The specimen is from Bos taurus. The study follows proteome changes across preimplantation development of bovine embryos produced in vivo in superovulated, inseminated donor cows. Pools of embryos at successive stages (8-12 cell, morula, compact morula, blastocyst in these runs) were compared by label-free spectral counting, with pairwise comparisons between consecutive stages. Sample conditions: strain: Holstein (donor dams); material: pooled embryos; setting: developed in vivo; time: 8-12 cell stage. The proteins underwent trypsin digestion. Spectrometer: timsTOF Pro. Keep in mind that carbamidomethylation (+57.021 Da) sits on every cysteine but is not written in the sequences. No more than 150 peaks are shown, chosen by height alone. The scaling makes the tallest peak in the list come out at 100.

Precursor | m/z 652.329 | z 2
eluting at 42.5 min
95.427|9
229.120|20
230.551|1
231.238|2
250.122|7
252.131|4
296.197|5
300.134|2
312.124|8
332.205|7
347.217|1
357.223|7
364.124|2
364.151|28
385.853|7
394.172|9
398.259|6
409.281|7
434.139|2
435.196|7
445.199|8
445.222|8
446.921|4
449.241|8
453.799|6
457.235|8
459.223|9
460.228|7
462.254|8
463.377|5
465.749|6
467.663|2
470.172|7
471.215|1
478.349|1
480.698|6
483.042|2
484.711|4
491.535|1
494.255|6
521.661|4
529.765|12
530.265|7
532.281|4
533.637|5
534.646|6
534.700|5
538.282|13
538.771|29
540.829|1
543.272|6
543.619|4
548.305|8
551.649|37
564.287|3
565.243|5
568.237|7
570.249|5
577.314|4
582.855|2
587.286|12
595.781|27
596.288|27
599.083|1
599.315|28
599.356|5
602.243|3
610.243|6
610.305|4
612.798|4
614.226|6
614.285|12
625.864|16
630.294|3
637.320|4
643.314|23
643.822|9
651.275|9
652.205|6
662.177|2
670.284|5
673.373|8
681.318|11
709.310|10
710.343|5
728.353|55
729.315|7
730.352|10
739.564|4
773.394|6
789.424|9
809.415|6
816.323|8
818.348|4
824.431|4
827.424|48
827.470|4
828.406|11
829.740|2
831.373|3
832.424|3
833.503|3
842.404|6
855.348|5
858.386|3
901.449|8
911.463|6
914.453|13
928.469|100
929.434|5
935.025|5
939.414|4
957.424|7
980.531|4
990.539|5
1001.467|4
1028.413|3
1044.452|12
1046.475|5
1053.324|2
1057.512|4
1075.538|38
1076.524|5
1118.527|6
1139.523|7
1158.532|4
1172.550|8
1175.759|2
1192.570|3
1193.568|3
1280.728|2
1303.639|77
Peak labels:
462.254  y4
599.315  y5
728.353  y6
827.424  y7
928.469  y8
1075.538  y9
538.282  y9(2+)
595.781  y10(2+)
229.120  b2
842.404  b7
957.424  b8
1044.452  b9
445.222  y4-NH3
710.343  y6-H2O
809.415  y7-H2O
1057.512  y9-H2O
529.765  y9-NH3(2+)
1172.550  y10-H2O
459.223  b4-H2O
939.414  b8-H2O
1139.523  b10-H2O
929.434  a8
643.314  precursor-H2O(2+)
364.151  int(DFT)
530.265  y9-NH3(2+) iso1
596.288  y10(2+) iso1
643.822  precursor-H2O(2+) iso1
Likeliest peptide: LDFTVEHDSLK - 99%
Theoretical neutral mass: 1302.6456 Da; Explained intensity: 43%; Cleavages seen: 9 of 10; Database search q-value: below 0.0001; Order taken from the database: L10-K11